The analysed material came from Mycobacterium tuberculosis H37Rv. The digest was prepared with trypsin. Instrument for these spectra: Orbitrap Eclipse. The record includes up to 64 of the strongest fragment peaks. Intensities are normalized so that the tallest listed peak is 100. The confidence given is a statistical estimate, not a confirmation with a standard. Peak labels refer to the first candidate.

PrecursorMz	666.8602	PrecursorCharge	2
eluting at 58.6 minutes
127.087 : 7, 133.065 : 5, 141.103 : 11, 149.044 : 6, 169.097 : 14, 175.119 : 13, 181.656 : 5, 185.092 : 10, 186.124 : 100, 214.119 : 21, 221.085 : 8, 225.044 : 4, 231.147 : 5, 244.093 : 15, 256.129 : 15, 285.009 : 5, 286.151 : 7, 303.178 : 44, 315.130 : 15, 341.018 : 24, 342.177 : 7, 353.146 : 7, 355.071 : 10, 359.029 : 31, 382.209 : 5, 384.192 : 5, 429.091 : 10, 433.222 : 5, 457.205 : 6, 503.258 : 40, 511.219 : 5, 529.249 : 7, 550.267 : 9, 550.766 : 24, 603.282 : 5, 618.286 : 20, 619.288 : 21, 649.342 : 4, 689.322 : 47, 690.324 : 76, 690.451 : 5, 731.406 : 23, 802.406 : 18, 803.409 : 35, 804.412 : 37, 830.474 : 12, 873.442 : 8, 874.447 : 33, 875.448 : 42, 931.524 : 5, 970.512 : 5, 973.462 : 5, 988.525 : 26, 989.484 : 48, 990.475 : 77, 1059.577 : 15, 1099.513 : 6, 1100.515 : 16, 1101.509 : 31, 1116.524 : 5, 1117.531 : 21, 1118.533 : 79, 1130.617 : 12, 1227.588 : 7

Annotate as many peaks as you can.
175.119 (y1 +R), 303.178 (y2 +Q), 731.406 (y6), 830.474 (y7 +V), 931.524 (y8 +T), 1059.577 (y10 +AG), 1130.617 (y11 +A), 286.151 (y2-NH3), 185.092 (b2-H2O), 256.129 (b3-H2O), 384.192 (b5-H2O)

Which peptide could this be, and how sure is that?
TTAAGTVTVLDQR [very high, 99%]
Looks chimeric with: NVQDAIADAEQR (2+), giving 214.119 (b2), 342.177 (b3), 457.205 (b4), 503.258 (y4), 618.286 (y5), 689.322 (y6), 802.406 (y7), 873.442 (y8), 1116.524 (y10)